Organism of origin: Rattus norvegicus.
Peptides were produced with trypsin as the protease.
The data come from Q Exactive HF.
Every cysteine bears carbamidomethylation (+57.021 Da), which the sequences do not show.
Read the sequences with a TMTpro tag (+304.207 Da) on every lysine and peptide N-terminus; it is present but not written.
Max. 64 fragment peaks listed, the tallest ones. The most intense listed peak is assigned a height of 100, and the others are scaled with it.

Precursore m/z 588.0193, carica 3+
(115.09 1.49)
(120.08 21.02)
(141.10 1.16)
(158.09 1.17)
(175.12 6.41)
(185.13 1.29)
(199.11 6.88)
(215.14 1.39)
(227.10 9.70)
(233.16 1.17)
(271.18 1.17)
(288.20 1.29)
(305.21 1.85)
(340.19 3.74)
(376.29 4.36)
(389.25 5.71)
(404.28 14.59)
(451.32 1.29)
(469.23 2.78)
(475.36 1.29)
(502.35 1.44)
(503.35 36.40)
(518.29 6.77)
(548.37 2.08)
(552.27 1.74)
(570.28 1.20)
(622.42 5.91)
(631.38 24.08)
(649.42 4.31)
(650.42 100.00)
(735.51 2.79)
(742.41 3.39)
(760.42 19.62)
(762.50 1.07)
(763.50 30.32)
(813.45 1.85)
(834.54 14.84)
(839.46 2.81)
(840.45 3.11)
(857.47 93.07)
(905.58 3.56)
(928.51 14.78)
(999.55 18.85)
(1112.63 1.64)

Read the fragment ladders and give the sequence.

The precursor sits at m/z 588.0193 with charge 3+, so the neutral mass is 1761.036 Da.

From a start of water plus a proton (19.018), the y ions read from the C-terminal end:
y1 175.12: +156.10 = R
y2 288.20: +113.08 = L/I
y3 389.25: +101.05 = T
y4 518.29: +129.04 = E
y5 631.38: +113.09 = L/I
y6 760.42: +129.04 = E
y7 857.47: +97.05 = P
y8 928.51: +71.04 = A
y9 999.55: +71.04 = A
y10 1112.63: +113.08 = L/I
Remainder from the last y ion to MH+: 649.41 = a gap, not read here

b ions in order from the N-terminus, measured from a proton (1.007):
b1 404.28: +403.27 = V with the terminal +304.21
b2 503.35: +99.07 = V
b3 650.42: +147.07 = F
b4 763.50: +113.08 = L/I
b5 834.54: +71.04 = A
b6 905.58: +71.04 = A

Matched to VVFIAAPELETLR, 1761.036 Da calc. Caveat: nothing in these steps tells L from I.

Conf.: 99%
Peak identities: y1+ (175.12) | y2+ (288.20) | y3+ (389.25) | y4+ (518.29) | y5+ (631.38) | y6+ (760.42) | y7+ (857.47) | y8+ (928.51) | y9+ (999.55) | y10+ (1112.63) | b1+ (404.28) | b2+ (503.35) | b3+ (650.42) | b4+ (763.50) | b5+ (834.54) | b6+ (905.58) | y1-NH3+ (158.09) | y2-NH3+ (271.18) | y6-H2O+ (742.41) | y7-H2O+ (839.46) | y7-NH3+ (840.45) | a1+ (376.29) | a2+ (475.36) | a3+ (622.42) | a4+ (735.51) | int(IA) (185.13) | int(PE-CO) (199.11) | int(TL) (215.14) | int(PE) (227.10) | int(PEL) (340.19) | int(PELE) (469.23) | int(PELET) (570.28) | immonium F (120.08) | cleaved tag (305.21)